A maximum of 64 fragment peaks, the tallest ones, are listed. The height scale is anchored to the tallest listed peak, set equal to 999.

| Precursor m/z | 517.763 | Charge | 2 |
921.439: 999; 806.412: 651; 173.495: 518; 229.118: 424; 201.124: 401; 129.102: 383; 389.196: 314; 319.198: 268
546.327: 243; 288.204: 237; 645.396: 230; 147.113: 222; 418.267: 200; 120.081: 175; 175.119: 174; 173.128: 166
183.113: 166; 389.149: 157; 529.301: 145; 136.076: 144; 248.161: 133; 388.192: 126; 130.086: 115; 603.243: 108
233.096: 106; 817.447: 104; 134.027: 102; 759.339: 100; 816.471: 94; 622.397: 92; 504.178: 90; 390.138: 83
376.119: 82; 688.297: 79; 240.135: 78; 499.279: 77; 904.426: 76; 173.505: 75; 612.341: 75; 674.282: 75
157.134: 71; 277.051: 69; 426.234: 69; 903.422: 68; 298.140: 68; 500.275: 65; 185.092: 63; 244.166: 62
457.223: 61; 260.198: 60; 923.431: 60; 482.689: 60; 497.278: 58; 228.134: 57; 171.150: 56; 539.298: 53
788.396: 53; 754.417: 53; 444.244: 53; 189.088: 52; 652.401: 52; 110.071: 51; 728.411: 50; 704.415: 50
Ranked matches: {"IDC[+58.0055]VQVATK": 0.99}
Modified residues: carboxymethylation on C3; Formula: C43H75N11O16S; Protein: Receptor-type tyrosine-protein phosphatase mu (PTPRM, P28827); Precursor neutral mass: 1033.511 Da; Stretches of unproven order: none
Labelled peaks: {"y_1-18": 129.10, "y_1-17": 130.09, "y_1": 147.11, "a_2": 201.12, "int. VQ": 228.13, "b_2": 229.12, "y_2": 248.16, "int. DC[+58.0055]": 277.05, "y_3": 319.20, "int. DC[+58.0055]V": 376.12, "int. C[+58.0055]VQ": 389.15, "b_3": 390.14, "y_4": 418.27, "int. DC[+58.0055]VQ": 504.18, "y_5-17": 529.30, "y_5": 546.33, "y_6": 645.40, "y_7-18": 788.40, "y_7": 806.41, "y_8-18": 903.42, "y_8-18 isotope": 904.43, "y_8": 921.44}

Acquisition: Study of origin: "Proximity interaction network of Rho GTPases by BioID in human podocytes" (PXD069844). The analysed material came from Homo sapiens. Conditions of this sample: material: immortalized podocytes, streptavidin pulldown; treatment: BioID bait Rac1; genotype: nucleotide-free mutant. The proteins underwent trypsin digestion. Data were collected on Orbitrap Fusion.